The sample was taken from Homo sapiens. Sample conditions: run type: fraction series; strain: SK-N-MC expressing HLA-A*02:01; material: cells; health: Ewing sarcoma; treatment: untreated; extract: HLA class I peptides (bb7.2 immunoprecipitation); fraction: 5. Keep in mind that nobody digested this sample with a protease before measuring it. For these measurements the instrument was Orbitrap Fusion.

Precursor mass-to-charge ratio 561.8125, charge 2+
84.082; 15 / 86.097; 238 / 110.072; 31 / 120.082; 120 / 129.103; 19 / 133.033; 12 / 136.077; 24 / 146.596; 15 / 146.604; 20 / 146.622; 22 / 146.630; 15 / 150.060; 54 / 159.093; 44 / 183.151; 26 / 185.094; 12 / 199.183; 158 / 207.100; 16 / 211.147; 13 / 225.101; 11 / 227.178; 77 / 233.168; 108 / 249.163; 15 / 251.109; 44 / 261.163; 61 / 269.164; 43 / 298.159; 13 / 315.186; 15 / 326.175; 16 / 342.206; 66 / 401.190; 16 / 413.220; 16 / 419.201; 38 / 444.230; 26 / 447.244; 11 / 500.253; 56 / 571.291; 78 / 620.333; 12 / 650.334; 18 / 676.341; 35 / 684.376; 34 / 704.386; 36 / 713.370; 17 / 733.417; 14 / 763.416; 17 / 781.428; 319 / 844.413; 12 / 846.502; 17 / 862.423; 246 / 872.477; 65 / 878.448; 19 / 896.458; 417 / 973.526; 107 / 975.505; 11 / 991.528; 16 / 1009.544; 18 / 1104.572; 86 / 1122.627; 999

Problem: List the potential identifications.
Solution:
- LIDPLASGSHL (prob. 0.99)

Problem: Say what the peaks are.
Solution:
  269.164 y2
  413.220 y4
  500.253 y5
  571.291 y6
  684.376 y7
  781.428 y8
  896.458 y9
  1009.544 y10
  227.178 b2
  342.206 b3
  991.528 b10
  763.416 y8-H2O
  878.448 y9-H2O
  973.526 b10-H2O
  199.183 a2
  1122.627 precursor
  183.151 PL-CO internal
  211.147 PL internal
  225.101 SH internal
  326.175 IDP internal
  86.097 Imm-L/I
  110.072 Imm-H
Another precursor seems to contribute: FLWKEPATM [z=2] - y1 150.060, y2 251.109, b2 261.163, y4 419.201, b3 447.244, y6 676.341, b5 704.386, y7 862.423, b7 872.477, y8 975.505